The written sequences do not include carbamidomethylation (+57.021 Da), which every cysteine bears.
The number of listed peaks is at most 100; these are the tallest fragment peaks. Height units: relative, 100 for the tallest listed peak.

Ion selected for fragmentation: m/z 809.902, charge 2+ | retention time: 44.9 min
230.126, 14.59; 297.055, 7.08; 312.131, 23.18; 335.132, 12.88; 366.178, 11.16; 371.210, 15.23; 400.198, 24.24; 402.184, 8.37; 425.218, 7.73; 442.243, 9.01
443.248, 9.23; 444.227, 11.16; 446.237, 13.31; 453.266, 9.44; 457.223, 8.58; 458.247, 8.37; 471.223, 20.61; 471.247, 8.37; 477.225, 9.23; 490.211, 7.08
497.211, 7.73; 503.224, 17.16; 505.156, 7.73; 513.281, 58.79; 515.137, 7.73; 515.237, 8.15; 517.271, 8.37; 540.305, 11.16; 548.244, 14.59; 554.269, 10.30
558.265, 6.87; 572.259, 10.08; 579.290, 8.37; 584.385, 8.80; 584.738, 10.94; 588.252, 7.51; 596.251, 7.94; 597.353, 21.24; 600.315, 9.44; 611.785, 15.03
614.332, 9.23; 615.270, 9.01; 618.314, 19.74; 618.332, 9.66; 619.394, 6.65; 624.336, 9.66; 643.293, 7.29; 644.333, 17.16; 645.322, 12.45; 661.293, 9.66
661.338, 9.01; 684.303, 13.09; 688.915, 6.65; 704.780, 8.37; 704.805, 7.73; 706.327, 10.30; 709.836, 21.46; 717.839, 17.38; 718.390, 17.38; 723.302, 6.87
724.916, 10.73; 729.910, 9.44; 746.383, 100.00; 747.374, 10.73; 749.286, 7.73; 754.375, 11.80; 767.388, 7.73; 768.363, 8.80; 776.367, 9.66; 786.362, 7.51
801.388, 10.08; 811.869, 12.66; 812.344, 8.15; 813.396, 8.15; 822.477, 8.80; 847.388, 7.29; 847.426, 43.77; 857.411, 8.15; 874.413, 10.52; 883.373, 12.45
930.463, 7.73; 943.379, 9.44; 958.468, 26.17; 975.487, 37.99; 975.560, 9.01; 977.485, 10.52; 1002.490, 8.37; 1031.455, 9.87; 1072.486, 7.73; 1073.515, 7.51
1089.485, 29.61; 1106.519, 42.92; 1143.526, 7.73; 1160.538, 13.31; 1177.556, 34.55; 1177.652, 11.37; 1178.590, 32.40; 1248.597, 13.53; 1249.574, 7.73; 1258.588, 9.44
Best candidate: AIWAAMQTQTANNAK (99%)
Modifications: none
Intensity explained: 39%
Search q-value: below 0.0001
Residues the ladder does not order: A1-I2, N12-K15
Fragment assignments:
ion	m/z
y4	446.24
y5	517.27
y6	618.31
y7	746.38
y8	847.43
y9	975.49
y10	1106.52
y11	1177.56
y12	1248.60
y13²⁺	717.84
b3	371.21
b4	442.24
b5	513.28
b6	644.33
y6-H2O	600.32
y9-NH3	958.47
y10-NH3	1089.49
y11-NH3	1160.54
b7-H2O	754.38
parent-NH3²⁺	801.39

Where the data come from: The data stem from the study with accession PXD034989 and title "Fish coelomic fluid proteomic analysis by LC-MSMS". For digestion, trypsin was used. Instrument = timsTOF Pro.